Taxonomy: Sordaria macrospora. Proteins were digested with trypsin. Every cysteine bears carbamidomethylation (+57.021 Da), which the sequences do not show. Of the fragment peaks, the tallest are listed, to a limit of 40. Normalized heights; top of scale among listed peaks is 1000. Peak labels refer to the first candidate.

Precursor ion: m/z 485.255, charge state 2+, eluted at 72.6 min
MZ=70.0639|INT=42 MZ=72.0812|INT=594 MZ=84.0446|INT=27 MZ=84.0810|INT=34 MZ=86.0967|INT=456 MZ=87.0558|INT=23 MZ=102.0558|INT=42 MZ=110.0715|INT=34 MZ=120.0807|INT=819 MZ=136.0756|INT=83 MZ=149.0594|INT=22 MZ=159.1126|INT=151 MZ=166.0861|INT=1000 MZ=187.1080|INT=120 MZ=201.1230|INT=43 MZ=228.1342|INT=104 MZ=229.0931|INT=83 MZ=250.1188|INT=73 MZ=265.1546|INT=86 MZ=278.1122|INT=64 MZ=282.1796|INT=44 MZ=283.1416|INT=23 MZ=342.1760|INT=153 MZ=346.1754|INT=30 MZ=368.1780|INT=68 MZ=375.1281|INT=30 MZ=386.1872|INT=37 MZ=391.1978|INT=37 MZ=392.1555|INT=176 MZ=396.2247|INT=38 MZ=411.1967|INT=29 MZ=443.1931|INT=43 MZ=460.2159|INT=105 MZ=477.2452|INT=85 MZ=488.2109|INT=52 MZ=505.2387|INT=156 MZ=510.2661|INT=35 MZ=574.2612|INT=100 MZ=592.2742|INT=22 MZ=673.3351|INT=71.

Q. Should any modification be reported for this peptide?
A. No, none.

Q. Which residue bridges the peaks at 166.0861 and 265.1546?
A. The spacing of 99.0685 matches valine (V), whose residue mass is 99.0684.

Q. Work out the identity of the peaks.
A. y1 +F = 166.0861 | y2 +V = 265.1546 | b2 +IN = 228.1342 | b3 +N = 342.1760 | b4 +Y = 505.2387 | b4-17 = 488.2109 | a4 = 477.2452 | internal SV-28 = 159.1126 | internal SV = 187.1080 | internal IS = 201.1230 | internal NN = 229.0931 | internal NY-28 = 250.1188 | internal NY = 278.1122 | internal NYI = 391.1978 | internal NNY = 392.1555 | Imm-V = 72.0812 | Imm-L/I = 86.0967 | Imm-N = 87.0558 | Imm-F = 120.0807 | Imm-Y = 136.0756

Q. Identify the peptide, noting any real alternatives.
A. INNYISVF (0.98)

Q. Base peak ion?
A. The ion at m/z 166.0861 is y1, corresponding to the last residue (F), charge 1+.

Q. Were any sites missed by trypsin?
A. Missed cleavages: none.

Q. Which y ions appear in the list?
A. y1 and y2.

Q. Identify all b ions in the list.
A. b2, b3 and b4.